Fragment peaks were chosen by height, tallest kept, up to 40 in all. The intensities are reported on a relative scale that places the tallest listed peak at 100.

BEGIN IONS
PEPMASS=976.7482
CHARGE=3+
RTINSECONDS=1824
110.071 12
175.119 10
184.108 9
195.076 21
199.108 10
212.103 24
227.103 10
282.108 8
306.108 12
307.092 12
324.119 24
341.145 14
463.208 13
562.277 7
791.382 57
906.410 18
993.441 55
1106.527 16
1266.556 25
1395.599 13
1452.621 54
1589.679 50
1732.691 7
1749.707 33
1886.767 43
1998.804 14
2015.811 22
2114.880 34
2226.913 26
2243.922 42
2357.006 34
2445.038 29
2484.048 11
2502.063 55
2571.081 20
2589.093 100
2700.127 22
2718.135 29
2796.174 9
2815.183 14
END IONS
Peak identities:
y1 +R 175.119
y4 +C[+57.0215]GA 463.208
y5 +V 562.277
y7 +TQ 791.382
y8 +D 906.410
y9 +S 993.441
y10 +I 1106.527
y11 +C[+57.0215] 1266.556
y12 +E 1395.599
y13 +G 1452.621
y14 +H 1589.679
y15 +C[+57.0215] 1749.707
y16 +H 1886.767
y17 +E 2015.811
y18 +V 2114.880
y19 +E 2243.922
y20 +I 2357.006
b2 +NP 212.103
b3 +E 341.145
y15-NH3 1732.691
y19-NH3 2226.913
y22-NH3 2484.048
y23-NH3 2571.081
y24-NH3 2700.127
y25-H2O 2796.174
b2-NH3 195.076
b3-NH3 324.119
a2 184.108
internal PE-CO 199.108
internal PE 227.103
immonium H 110.071
Assignment: NPESGSIEVEHC[+57.0215]HGEC[+57.0215]ISDTQVC[+57.0215]GAR, secure, 99%
Modifications: carbamidomethylation on C12, carbamidomethylation on C16 and carbamidomethylation on C23; Elemental formula: C115H182N38O46S3; Calculated monoisotopic mass: 2927.2233 Da; Mass error: -0.2 ppm; Matched intensity: 73%; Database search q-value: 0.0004; Precursor neutral mass: 2927.223 Da; Order taken from the database: N1-P2, S4-S6, T20-Q21, C23-A25

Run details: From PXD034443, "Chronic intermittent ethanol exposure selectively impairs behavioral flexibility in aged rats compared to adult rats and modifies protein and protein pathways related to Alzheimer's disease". The analysed material came from Rattus norvegicus. Conditions of this sample: material: hippocampus; time: young adult (8 weeks old at start); tmt mix: ethanol gavage and water gavage rats; fraction: 19. Digestion of the proteins employed trypsin. Spectrometer: Q Exactive HF.